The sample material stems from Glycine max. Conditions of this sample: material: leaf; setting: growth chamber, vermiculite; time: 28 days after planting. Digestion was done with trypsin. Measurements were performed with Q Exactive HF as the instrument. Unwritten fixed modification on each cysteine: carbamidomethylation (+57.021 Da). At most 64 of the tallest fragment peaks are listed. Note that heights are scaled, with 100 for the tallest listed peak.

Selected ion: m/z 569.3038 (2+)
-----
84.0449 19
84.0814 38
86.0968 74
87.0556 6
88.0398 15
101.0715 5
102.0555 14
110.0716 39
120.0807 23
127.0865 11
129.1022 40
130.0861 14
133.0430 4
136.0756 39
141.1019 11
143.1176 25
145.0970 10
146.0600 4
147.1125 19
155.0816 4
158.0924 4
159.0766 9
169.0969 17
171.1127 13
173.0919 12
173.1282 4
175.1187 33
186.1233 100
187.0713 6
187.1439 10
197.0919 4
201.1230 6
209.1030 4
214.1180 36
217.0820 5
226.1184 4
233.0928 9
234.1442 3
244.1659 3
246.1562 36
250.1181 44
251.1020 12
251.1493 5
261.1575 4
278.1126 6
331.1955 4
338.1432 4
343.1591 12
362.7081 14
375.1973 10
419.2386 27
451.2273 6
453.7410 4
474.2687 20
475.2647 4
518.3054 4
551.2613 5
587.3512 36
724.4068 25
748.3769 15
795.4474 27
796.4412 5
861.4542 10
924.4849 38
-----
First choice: NVEAHLVEAR
Assignment confidence: 99%
Modified residues: none | Formula: C48H80N16O16 | Monoisotopic mass: 1136.5938 Da | Mass error: -0.7 ppm | Bonds covered: 8 of 9 | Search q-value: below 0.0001 | Source protein: MLP-like protein 28-like (msg, Q9SMF5) | Position in protein: 144-153 | Species: Glycine max | Measured neutral mass: 1136.593 Da | Order not fixed by the main ion series: N1-V2
Annotated peaks: 186.1233 a2 | 86.0968 immonium L/I | 110.0716 immonium H | 924.4849 y8 | 246.1562 y2 | 587.3512 y5 | 214.1180 b2 | 175.1187 y1 | 795.4474 y7 | 724.4068 y6 | 474.2687 y4 | 84.0449 immonium E-18 | 102.0555 immonium E | 362.7081 y6(2+) | 343.1591 b3 | 375.1973 y3 | 451.2273 int EAHL | 87.0556 a1 | 251.1493 int HL | 551.2613 b5 | 209.1030 int AH | 453.7410 y8-18(2+) | 158.0924 y1-17 | 197.0919 b2-17 | 338.1432 int EAH